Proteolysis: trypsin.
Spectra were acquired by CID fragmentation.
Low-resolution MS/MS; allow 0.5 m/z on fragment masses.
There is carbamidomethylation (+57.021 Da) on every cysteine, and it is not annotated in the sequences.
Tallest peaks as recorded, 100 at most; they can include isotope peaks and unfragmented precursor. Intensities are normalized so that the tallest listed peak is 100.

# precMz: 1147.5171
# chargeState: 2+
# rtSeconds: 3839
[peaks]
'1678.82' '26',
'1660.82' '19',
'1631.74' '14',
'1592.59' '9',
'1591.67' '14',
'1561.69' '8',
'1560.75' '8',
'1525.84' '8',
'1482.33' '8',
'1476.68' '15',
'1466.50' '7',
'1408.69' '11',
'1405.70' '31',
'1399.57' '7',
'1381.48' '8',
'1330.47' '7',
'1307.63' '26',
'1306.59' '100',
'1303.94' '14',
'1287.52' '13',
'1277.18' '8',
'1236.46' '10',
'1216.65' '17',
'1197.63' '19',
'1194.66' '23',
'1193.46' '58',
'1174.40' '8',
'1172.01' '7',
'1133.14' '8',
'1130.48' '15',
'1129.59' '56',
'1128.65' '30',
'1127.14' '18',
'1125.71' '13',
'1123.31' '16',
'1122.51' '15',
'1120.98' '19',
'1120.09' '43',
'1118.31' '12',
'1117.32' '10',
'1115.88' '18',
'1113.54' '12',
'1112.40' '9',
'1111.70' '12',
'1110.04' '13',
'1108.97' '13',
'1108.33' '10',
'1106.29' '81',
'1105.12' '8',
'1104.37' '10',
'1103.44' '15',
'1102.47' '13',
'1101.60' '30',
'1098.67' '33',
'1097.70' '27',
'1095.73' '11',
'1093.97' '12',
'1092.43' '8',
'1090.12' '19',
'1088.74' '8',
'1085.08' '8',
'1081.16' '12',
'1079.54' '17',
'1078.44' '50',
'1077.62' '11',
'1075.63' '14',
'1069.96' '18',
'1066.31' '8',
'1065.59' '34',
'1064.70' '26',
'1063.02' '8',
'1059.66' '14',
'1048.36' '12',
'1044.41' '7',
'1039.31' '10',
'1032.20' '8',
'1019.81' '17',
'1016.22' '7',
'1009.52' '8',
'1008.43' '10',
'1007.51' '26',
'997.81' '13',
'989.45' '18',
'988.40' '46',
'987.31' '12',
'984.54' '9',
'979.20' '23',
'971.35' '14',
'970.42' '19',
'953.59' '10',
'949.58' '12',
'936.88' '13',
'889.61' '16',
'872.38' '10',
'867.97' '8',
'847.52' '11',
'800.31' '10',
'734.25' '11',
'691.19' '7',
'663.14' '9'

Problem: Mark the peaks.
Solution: 663.14 y6+ | 734.25 y7+ +A | 847.52 y8+ +L | 1007.51 y9+ +C | 1078.44 y10+ +A | 1193.46 y11+ +D | 1306.59 y12+ +L | 1405.70 y13+ +V | 1476.68 y14+ +A | 1591.67 y15+ +D | 1678.82 y16+ +S | 953.59 y18++ +QV | 988.40 b9+ | 1101.60 b10+ +L | 1216.65 b11+ +D | 1287.52 b12+ +A | 1560.75 b14+ +CL | 1631.74 b15+ +A | 800.31 b7-H2O+ | 872.38 b8-NH3+ | 970.42 b9-H2O+ | 889.61 y17++ or b8+ | 989.45 b9+ 13C | 1008.43 y9+ 13C | 1079.54 y10+ 13C | 1102.47 b10+ 13C | 1307.63 y12+ 13C | 1561.69 b14+ 13C | 1592.59 y15+ 13C

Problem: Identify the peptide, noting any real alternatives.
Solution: LCDQVSDAVLDACLAQDADSK - almost certain

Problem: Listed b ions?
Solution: b9, b10, b11, b12, b14 and b15.

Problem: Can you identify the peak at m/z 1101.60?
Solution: m/z 1101.60 is due to b10+, that is, the first 10 residues (LCDQVSDAVL), charge 1+.

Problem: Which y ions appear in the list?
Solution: y6, y7, y8, y9, y10, y11, y12, y13, y14, y15, y16 and y18.